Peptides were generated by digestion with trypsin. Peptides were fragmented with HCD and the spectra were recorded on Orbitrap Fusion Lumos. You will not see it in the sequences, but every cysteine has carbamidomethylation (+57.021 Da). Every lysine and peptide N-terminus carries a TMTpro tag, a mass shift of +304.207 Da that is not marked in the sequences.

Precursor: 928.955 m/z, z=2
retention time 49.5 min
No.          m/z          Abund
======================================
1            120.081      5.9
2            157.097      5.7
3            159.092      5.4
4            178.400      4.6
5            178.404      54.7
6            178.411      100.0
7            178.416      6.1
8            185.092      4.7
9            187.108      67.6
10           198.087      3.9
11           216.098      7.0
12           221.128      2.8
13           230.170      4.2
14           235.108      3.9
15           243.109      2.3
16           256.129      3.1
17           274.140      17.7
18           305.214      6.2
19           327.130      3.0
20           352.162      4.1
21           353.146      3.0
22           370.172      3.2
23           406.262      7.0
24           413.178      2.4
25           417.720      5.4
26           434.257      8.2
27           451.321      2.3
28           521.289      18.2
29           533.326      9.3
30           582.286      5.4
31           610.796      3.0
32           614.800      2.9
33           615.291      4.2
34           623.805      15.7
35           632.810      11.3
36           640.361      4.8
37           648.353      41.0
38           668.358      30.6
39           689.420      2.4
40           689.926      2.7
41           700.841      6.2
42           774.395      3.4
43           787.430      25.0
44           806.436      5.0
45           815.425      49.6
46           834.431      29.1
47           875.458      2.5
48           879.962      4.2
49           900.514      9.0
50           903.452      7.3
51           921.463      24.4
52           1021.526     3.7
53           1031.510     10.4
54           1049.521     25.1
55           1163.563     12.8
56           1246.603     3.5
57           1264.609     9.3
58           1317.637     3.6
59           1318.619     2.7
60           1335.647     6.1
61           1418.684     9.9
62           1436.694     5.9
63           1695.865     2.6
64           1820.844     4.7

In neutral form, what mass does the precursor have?
1855.895 Da, obtained as 2 × (m/z − 1.00728).

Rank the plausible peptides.
EVDWSQNTATFSPA
Estimated probability: 99%
Alternatives: none

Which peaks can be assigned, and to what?
Imm-F (120.081), int(SP-CO) (157.097), Imm-W (159.092), int(SP) (185.092), y2 (187.108), int(SQ-H2O) (198.087), int(SQ) (216.098), int(FS) (235.108), int(QN) (243.109), y3-H2O (256.129), y3 (274.140), cleaved tag (305.214), a1 (406.262), b1 (434.257), b2 (533.326), b3 (648.353), a4 (806.436), b4 (834.431), b5-H2O (903.452), b5 (921.463), a6 (1021.526), b6-H2O (1031.510), b6 (1049.521), b7 (1163.563), b8-H2O (1246.603), b8 (1264.609), b9-H2O (1317.637), b9-NH3 (1318.619), b9 (1335.647), b10-H2O (1418.684), b10 (1436.694)

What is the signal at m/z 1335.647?
For m/z 1335.647, the assignment is b9: the first 9 residues (EVDWSQNTA), charge 1+.